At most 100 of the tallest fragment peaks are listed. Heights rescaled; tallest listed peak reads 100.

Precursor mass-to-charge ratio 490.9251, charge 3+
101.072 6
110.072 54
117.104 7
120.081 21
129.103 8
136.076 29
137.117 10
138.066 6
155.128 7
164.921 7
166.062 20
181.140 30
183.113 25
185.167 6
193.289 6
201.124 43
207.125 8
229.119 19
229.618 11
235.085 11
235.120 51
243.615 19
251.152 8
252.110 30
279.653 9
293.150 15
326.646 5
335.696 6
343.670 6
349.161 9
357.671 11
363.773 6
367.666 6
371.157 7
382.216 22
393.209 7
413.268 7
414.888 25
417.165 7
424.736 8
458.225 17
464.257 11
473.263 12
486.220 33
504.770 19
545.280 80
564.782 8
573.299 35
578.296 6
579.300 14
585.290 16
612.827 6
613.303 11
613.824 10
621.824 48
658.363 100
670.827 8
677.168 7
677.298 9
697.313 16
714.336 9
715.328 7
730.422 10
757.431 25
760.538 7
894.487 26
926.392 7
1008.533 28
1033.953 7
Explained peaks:
181.140,y1 +R(+6.02)
382.216,y3 +SN
545.280,y4 +Y
658.363,y5 +L
757.431,y6 +V
894.487,y7 +H
1008.533,y8 +N
504.770,y8^2+
573.299,y9^2+ +H
621.824,y10^2+ +P
414.888,y10^3+
229.119,b2 +LD
714.336,b6
357.671,b6^2+
564.782,y9-NH3^2+
612.827,y10-H2O^2+
670.827,y11-NH3^2+
697.313,b6-NH3
349.161,b6-NH3^2+
201.124,a2
207.125,int(PH-CO)
235.120,int(PH)
252.110,int(HN)
486.220,int(PHNH)
585.290,int(PHNHV)
110.072,imm H
136.076,imm Y
Proposed peptide: LDPHNHVLYSNR(+6.02) (high)
Chemical formula: C58[13C]6H97N21O19 | Backbone bonds with an ion: 9 of 11 | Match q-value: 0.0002 | Taxon: Homo sapiens | Order taken from the database: L1-D2, S10-N11

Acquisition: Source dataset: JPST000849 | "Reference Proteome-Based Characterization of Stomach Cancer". Sample origin: Homo sapiens. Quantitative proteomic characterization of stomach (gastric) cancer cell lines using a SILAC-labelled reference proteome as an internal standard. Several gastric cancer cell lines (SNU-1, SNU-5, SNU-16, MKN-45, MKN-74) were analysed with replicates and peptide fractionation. Sample details: strain: SNU-16; material: cells; health: stomach cancer; fraction: fraction 6. Enzyme: trypsin. Precursors were fragmented using HCD; instrument: Q Exactive.